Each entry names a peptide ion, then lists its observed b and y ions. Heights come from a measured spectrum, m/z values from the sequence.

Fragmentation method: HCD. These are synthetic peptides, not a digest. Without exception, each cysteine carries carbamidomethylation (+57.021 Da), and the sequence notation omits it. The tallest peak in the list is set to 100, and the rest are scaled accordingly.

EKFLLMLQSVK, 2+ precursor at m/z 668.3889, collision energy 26
147.113:11 [y(1)]
246.181:4 [y(2)]
258.145:20 [b(2)]
333.213:13 [y(3)]
405.213:36 [b(3)]
461.272:13 [y(4)]
518.297:20 [b(4)]
539.820:2 [y(9)++]
574.356:28 [y(5)]
603.868:21 [y(10)++]
631.381:11 [b(5)]
705.396:69 [y(6)]
762.422:5 [b(6)]
818.480:72 [y(7)]
875.506:4 [b(7)]
931.565:57 [y(8)]
1003.565:3 [b(8)]
1078.633:100 [y(9)]
1090.597:1 [b(9)]
1189.665:3 [b(10)]

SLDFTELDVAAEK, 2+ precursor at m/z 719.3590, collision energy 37
147.113:23 [y(1)]
201.123:100 [b(2)]
276.155:22 [y(2)]
316.150:95 [b(3)]
347.193:48 [y(3)]
418.230:71 [y(4)]
463.219:2 [b(4)]
517.298:41 [y(5)]
564.266:2 [b(5)]
632.325:35 [y(6)]
693.309:1 [b(6)]
745.409:32 [y(7)]
874.452:24 [y(8)]
975.499:32 [y(9)]
1122.568:11 [y(10)]
1237.595:11 [y(11)]

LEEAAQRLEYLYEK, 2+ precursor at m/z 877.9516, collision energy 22
147.113:64 [y(1)]
243.134:16 [b(2)]
276.155:89 [y(2)]
372.177:10 [b(3)]
439.219:100 [y(3)]
443.214:11 [b(4)]
514.251:8 [b(5)]
552.303:47 [y(4)]
602.304:27 [b(10)++]
658.846:36 [b(11)++]
692.367:56 [y(11)++]
715.366:61 [y(5)]
740.378:26 [b(12)++]
756.888:100 [y(12)++]
798.410:15 [b(7)]
804.899:29 [b(13)++]
821.410:13 [y(13)++]
844.409:11 [y(6)]
911.495:8 [b(8)]
1040.537:68 [b(9)]
1203.600:46 [b(10)]
1312.690:13 [y(10)]
1316.684:85 [b(11)]
1479.748:66 [b(12)]
1608.790:54 [b(13)]

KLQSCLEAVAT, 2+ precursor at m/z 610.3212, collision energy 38
120.066:58 [y(1)]
191.103:50 [y(2)]
242.186:9 [b(2)]
309.157:3 [b(5)++]
370.245:21 [b(3)]
430.221:5 [b(7)++]
457.277:9 [b(4)]
617.308:42 [b(5)]
730.392:48 [b(6)]
859.434:72 [b(7)]
930.471:100 [b(8)]
1029.540:10 [b(9)]

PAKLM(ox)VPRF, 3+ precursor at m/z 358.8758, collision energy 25
166.086:3 [y(1)]
169.097:2 [b(2)]
210.124:8 [y(3)++]
279.159:2 [b(5)++]
297.192:6 [b(3)]
322.187:2 [y(2)]
328.694:4 [b(6)++]
389.718:3 [y(6)++]
410.276:2 [b(4)]
419.240:85 [y(3)]
453.765:21 [y(7)++]
489.284:100 [y(8)++]
518.309:18 [y(4)]
557.312:3 [b(5)]
656.380:1 [b(6)]
665.344:12 [y(5)]
778.428:24 [y(6)]

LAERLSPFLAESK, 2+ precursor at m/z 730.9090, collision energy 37
147.113:37 [y(1)]
185.128:13 [b(2)]
234.145:100 [y(2)]
314.171:4 [b(3)]
335.698:4 [b(6)++]
363.187:15 [y(3)]
384.224:18 [b(7)++]
434.225:25 [y(4)]
457.758:13 [b(8)++]
470.272:14 [b(4)]
496.277:1 [y(9)++]
514.300:10 [b(9)++]
547.309:8 [y(5)]
549.819:3 [b(10)++]
574.327:2 [y(10)++]
583.356:5 [b(5)]
638.848:1 [y(11)++]
670.388:26 [b(6)]
674.367:1 [y(12)++]
694.377:1 [y(6)]
767.441:1 [b(7)]
791.430:7 [y(7)]
878.462:3 [y(8)]
914.509:81 [b(8)]
991.546:2 [y(9)]
1027.594:28 [b(9)]
1098.631:24 [b(10)]
1227.673:23 [b(11)]
1276.690:1 [y(11)]
1314.705:4 [b(12)]
1347.727:1 [y(12)]

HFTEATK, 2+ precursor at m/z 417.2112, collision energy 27
147.113:100 [y(1)]
248.160:19 [y(2)]
285.135:60 [b(2)]
319.198:21 [y(3)]
515.225:13 [b(4)]
549.288:49 [y(5)]
586.262:23 [b(5)]
687.310:18 [b(6)]
696.356:88 [y(6)]

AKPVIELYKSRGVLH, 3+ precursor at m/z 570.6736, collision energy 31
156.077:56 [y(1)]
200.139:18 [b(2)]
269.161:6 [y(2)]
297.192:1 [b(3)]
368.229:1 [y(3)]
425.251:1 [y(4)]
480.275:1 [y(8)++]
536.817:4 [y(9)++]
581.352:1 [y(5)]
601.338:7 [y(10)++]
657.880:23 [y(11)++]
668.384:4 [y(6)]
707.414:7 [y(12)++]
755.941:100 [y(13)++]
777.972:2 [b(14)++]
796.479:4 [y(7)]
959.542:5 [y(8)]
1072.626:3 [y(9)]
1201.669:3 [y(10)]
1314.753:1 [y(11)]

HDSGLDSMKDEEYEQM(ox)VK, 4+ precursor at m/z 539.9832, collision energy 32
147.113:58 [y(1)]
246.181:37 [y(2)]
253.093:63 [b(2)]
393.217:34 [y(3)]
397.147:80 [b(4)]
407.194:18 [y(6)++]
510.231:79 [b(5)]
521.275:75 [y(4)]
543.730:38 [b(10)++]
608.251:48 [b(11)++]
625.258:58 [b(6)]
650.318:100 [y(5)]
657.798:8 [y(10)++]
672.772:68 [b(12)++]
712.290:31 [b(7)]
754.304:13 [b(13)++]
766.834:14 [y(12)++]
813.381:39 [y(6)]
824.347:23 [y(13)++]
843.330:47 [b(8)]
971.425:8 [b(9)]

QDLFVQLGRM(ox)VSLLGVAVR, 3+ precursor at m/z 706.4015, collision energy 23
244.093:18 [b(2)]
274.187:9 [y(2)]
307.703:4 [y(6)++]
345.224:9 [y(3)]
357.177:21 [b(3)]
364.245:2 [y(7)++]
407.761:2 [y(8)++]
444.293:13 [y(4)]
501.314:100 [y(5)]
504.245:9 [b(4)]
529.293:3 [b(9)++]
602.811:11 [b(10)++]
603.314:19 [b(5)]
608.863:4 [y(11)++]
614.398:40 [y(6)]
637.374:34 [y(12)++]
652.345:22 [b(11)++]
693.916:22 [y(13)++]
695.861:24 [b(12)++]
727.482:23 [y(7)]
731.372:4 [b(6)]
752.403:15 [b(13)++]
757.945:58 [y(14)++]
807.480:43 [y(15)++]
808.945:29 [b(14)++]
814.515:37 [y(8)]
837.456:9 [b(15)++]
844.456:6 [b(7)]
881.014:39 [y(16)++]
886.990:4 [b(16)++]
901.478:2 [b(8)]
913.583:3 [y(9)]
922.509:6 [b(17)++]
937.556:28 [y(17)++]
995.069:9 [y(18)++]
1060.618:3 [y(10)]

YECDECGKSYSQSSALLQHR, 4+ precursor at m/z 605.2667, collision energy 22
175.119:2 [y(1)]
277.164:2 [y(4)++]
293.113:32 [b(2)]
312.178:4 [y(2)]
333.706:3 [y(5)++]
369.224:2 [y(6)++]
412.741:2 [y(7)++]
440.236:7 [y(3)]
453.144:4 [b(3)]
456.257:2 [y(8)++]
520.286:1 [y(9)++]
521.274:1 [y(14)+++]
553.320:9 [y(4)]
563.802:4 [y(10)++]
568.171:2 [b(4)]
574.618:5 [y(15)+++]
617.632:6 [y(16)+++]
645.333:1 [y(11)++]
655.974:12 [y(17)+++]
666.405:5 [y(5)]
688.849:4 [y(12)++]
697.213:1 [b(5)]
709.318:100 [y(18)+++]
737.442:3 [y(6)]
752.332:19 [y(19)+++]
754.277:1 [b(12)++]
781.408:1 [y(14)++]
824.474:2 [y(7)]
876.827:2 [b(15)++]
911.506:1 [y(8)]
933.369:1 [b(16)++]